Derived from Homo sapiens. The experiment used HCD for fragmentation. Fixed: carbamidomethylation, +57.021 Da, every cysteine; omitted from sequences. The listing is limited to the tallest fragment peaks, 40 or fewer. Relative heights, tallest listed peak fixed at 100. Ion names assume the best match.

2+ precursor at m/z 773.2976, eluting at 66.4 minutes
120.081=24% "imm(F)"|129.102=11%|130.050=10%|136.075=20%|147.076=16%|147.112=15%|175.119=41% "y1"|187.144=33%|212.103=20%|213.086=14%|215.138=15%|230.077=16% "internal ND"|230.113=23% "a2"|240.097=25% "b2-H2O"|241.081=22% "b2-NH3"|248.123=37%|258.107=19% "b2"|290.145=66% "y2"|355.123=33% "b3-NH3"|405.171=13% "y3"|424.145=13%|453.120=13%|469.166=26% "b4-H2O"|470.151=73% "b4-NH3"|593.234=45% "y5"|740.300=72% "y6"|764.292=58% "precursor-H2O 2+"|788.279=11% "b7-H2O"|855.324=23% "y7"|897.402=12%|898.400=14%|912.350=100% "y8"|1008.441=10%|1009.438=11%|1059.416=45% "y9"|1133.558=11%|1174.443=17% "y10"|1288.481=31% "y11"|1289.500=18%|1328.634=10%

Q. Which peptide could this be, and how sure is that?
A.
#1 QENDFGDFGMDDR	0.99

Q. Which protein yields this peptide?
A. Double-strand-break repair protein rad21 homolog (RAD21, O60216), residues 156 to 168.

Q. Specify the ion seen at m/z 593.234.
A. Ion: y5. m/z: 593.234. Corresponds to the last 5 residues (GMDDR), charge 1+.